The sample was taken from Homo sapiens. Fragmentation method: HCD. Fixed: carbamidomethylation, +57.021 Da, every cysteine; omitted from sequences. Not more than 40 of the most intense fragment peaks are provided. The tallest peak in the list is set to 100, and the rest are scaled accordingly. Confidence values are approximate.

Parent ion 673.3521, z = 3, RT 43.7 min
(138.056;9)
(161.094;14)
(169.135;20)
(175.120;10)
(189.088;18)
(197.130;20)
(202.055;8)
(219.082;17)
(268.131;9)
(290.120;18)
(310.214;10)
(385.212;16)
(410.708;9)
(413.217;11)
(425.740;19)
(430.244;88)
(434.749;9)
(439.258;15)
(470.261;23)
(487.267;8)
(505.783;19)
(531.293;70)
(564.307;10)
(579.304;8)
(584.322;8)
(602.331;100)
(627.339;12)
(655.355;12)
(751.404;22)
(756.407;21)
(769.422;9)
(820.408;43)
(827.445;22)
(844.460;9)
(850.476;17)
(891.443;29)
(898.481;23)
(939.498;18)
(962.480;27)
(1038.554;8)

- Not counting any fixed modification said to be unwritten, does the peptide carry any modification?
  Yes. Modification list: oxidation on M14.

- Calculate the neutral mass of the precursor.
  Subtract 1.00728 from the m/z and multiply the result by 3: 2017.034 Da.

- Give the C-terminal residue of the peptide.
  Arginine (R).

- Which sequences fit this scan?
  TSPVLETAGTVAAM[Oxidation]AATPSAR
Estimated confidence: very strong

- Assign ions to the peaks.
  602.331: y6
430.244: y4
531.293: y5
820.408: y8
891.443: y9
962.480: y10
898.481: y10-CH4SO
827.445: y9-CH4SO
756.407: y8-CH4SO
197.130: PV internal
169.135: PV-CO internal
189.088: b2
290.120: AAM[Oxidation] internal
219.082: AM[Oxidation] internal
385.212: b4
439.258: PVLE internal
161.094: a2
655.355: y7-H2O
627.339: b6
413.217: y4-NH3
175.120: y1
310.214: PVL internal
410.708: y8(2+)
268.131: b3-H2O
584.322: y6-H2O
1038.554: b11-H2O

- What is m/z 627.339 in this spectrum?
  Ion b6 is the peak at m/z 627.339: the first 6 residues (TSPVLE), charge 1+.